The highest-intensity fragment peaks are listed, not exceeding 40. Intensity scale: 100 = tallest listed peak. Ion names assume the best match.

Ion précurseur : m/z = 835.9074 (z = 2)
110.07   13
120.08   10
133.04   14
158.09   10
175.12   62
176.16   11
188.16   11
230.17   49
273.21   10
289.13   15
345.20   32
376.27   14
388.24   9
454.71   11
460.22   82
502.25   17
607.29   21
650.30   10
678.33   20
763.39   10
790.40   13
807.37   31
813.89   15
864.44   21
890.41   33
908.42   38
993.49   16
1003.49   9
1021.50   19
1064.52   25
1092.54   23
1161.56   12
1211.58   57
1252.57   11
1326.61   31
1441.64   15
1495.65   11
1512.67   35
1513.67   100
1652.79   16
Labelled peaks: 175.12 (y1) | 650.30 (y5) | 763.39 (y6) | 864.44 (y7) | 993.49 (y8) | 1064.52 (y9) | 1211.58 (y10) | 1326.61 (y11) | 345.20 (b1) | 460.22 (b2) | 607.29 (b3) | 678.33 (b4) | 807.37 (b5) | 908.42 (b6) | 1021.50 (b7) | 1092.54 (b8) | 1252.57 (b9) | 158.09 (y1-NH3) | 289.13 (y2-NH3) | 890.41 (b6-H2O) | 1003.49 (b7-H2O) | 120.08 (F immonium) | 133.04 (C(cam) immonium) | 230.17 (whole tag)
Shortlist:
1) (tmt)-DDFAETIAC(cam)LMR (99%)
Modifications: a TMT 6/10/11-plex tag on the N-terminus and carbamidomethylation on C9
Error: -0.3 ppm
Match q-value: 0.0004
Taxon: Nematostella vectensis
Measured neutral mass: 1669.800 Da
Stretches of unproven order: L10-M11

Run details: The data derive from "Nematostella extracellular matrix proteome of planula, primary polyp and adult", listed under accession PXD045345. The material is from Nematostella vectensis. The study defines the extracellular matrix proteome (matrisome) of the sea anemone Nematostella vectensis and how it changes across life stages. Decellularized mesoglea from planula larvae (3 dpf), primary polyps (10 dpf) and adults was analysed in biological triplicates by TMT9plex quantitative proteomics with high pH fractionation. Recorded for this sample: material: decellularized mesoglea (extracellular matrix). Proteins were subjected to digestion with trypsin. The peptides were measured on Q Exactive.